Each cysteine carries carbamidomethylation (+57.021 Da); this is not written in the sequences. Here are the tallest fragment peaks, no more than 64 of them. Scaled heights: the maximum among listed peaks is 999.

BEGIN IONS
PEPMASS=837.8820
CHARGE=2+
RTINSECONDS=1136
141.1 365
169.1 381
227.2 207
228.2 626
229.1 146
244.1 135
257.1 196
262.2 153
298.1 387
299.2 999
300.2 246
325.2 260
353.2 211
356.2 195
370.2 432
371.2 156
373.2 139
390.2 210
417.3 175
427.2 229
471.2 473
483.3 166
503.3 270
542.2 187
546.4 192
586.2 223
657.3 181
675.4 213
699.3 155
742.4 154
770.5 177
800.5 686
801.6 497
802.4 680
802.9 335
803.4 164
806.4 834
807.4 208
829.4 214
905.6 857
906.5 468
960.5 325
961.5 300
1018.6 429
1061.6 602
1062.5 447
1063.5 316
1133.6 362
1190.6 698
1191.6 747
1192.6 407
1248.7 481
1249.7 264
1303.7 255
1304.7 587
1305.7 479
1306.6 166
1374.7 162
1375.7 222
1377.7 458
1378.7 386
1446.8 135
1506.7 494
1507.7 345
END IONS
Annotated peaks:
417.3 y4
546.4 y5
675.4 y6
806.4 y7
905.6 y8
1018.6 y9
1133.6 y10
1248.7 y11
1377.7 y12
1506.7 y13
802.4 y14^2
169.1 b2
298.1 b3
427.2 b4
542.2 b5
657.3 b6
770.5 b7
228.2 y2-H2O
141.1 a2
742.4 a7
807.4 y7 isotope
906.5 y8 isotope
1249.7 y11 isotope
1378.7 y12 isotope
1507.7 y13 isotope
Assignment: APEEDDIVMEENGVK
Certainty: 99%
Formula: C69H111N17O29S
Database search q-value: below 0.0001
Source protein: Iron-sulfur cluster assembly accessory protein (Nmar_1303, A9A2G0)
Protein positions: 55-69
Species: Nitrosopumilus maritimus
Neutral mass: 1673.749 Da
Residues whose order the peaks leave open: N12-K15

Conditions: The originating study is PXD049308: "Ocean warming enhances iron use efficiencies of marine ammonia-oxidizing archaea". Source species: Nitrosopumilus maritimus SCM1. The peptides result from digestion with trypsin. Spectra were acquired on Orbitrap Fusion. Fragment tolerance: 0.5 m/z.